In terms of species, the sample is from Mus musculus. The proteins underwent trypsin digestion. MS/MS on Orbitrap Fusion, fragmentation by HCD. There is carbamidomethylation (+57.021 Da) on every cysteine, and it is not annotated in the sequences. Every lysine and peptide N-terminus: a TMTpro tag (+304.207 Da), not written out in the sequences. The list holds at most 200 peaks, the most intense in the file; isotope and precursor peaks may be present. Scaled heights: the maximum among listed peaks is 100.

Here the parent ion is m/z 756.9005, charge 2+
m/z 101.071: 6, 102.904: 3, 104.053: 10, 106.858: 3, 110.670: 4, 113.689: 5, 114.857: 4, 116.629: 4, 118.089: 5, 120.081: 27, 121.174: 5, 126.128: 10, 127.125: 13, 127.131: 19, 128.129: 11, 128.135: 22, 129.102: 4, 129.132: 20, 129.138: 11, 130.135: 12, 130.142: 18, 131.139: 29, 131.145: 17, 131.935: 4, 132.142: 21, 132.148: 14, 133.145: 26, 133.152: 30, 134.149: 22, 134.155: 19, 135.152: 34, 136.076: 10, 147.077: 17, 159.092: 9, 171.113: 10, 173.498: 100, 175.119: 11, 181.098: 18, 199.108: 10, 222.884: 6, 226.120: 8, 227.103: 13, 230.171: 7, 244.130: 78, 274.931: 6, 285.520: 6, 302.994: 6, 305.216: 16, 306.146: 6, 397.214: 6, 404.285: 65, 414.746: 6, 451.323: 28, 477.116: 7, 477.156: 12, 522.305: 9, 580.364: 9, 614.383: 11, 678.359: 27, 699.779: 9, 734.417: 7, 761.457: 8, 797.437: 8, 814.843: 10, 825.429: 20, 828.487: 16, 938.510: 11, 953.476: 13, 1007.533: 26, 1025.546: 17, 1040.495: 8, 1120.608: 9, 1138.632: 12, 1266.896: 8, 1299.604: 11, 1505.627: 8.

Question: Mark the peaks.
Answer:
y1 +Q 147.077
y2 +P 244.130
b1 +V 404.285
b4 +GGC 678.359
b5 +F 825.429
b6 +L 938.510
b7 +S 1025.546
b8 +L 1138.632
y2-18 226.120
y2-17 227.103
b7-18 1007.533
a5 797.437
Imm-Q 101.071
Imm-M 104.053
Imm-F 120.081
tag ion 305.216
reporter ion 126.128
reporter ion 127.125
reporter ion 127.131
reporter ion 128.129
reporter ion 128.135
reporter ion 129.132
reporter ion 129.138
reporter ion 130.135
reporter ion 130.142
reporter ion 131.139
reporter ion 131.145
reporter ion 132.142
reporter ion 132.148
reporter ion 133.145
reporter ion 133.152
reporter ion 134.149
reporter ion 134.155
reporter ion 135.152

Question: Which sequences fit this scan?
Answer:
- VGGCFLSLMPQ	0.99

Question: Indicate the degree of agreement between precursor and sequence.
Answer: m/z calculated: 756.8973. Resulting error: +4.2 ppm.

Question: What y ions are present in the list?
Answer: y1 and y2.

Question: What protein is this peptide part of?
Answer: Rho guanine nucleotide exchange factor 7 (Arhgef7, Q9ES28), residues 325 to 335.

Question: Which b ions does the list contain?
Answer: b1, b4, b5, b6, b7 and b8.